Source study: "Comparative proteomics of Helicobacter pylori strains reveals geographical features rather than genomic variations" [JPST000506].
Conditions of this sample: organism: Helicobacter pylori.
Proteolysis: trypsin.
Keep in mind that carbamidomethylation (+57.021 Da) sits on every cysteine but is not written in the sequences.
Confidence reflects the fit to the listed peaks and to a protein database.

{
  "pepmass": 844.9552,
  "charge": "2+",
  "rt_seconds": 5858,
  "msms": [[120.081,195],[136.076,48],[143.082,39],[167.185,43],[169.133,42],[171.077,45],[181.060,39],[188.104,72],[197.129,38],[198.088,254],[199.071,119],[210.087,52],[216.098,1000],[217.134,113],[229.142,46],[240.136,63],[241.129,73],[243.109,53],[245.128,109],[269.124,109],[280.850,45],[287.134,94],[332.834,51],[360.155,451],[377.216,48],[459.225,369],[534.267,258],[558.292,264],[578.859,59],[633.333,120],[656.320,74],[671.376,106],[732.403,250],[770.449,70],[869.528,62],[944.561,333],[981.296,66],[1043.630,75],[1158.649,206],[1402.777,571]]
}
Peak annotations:
534.267	y4
633.333	y5
732.403	y6
944.561	y8
1043.630	y9
1158.649	y10
1402.777	y12
216.098	b2
287.134	b3
198.088	b2-H2O
199.071	b2-NH3
269.124	b3-H2O
188.104	a2
217.134	internal PF-CO
245.128	internal PF
360.155	internal PFD
459.225	internal PFDV
558.292	internal PFDVV
671.376	internal PFDVVI
120.081	Imm-F
Shortlist:
* NTAPFDVVIVVSNWK [firm]
PTMs: none | Calculated monoisotopic mass: 1687.8934 Da | Mass error: +1.5 ppm | Protein: Proline--tRNA ligase (proS, P56124) | Neutral mass: 1687.896 Da | Order taken from the database: N1-T2, P4-F5, V8-I9, S12-K15